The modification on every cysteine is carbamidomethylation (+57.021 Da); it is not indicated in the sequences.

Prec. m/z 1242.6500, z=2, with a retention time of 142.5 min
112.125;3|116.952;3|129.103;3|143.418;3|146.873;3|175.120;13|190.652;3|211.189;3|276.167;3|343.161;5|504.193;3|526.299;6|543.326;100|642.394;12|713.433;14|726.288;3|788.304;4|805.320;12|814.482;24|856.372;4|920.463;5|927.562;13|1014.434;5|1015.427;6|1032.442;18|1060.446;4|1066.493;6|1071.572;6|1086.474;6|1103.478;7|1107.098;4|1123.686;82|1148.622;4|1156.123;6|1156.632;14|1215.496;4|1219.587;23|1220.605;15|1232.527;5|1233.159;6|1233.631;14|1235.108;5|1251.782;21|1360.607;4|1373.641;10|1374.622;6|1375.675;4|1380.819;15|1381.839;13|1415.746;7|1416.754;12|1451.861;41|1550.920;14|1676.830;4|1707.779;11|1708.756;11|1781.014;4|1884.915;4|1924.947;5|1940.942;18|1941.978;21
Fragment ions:
ion	m/z
y1	175.120
y2	276.167
b4	343.161
y5-NH3	526.299
y5	543.326
y6	642.394
y7	713.433
b8	805.320
y8	814.482
y9	927.562
b10-H2O	1014.434
b10-NH3	1015.427
b10	1032.442
b11	1103.478
y11	1123.686
y22^2	1156.123
y22^2+i	1156.632
b12-NH3	1215.496
b12	1232.527
parent-H2O^2	1233.159
parent-NH3^2	1233.631
y12	1251.782
b13	1360.607
y13	1380.819
y14	1451.861
y15	1550.920
Peptide: GDVASCNTQVAEKPVLTAVPGITR at M+1
Probability correct: 0.90
Other contenders: none in contention
Modifications: only the fixed ones; Protein: Zinc finger CCCH domain-containing protein 11A (ZC3H11A, O75152); Neutral mass: 2483.285 Da (M+1 peak)

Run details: The sample is from Homo sapiens. enzyme=trypsin. Which fragmentation method? HCD.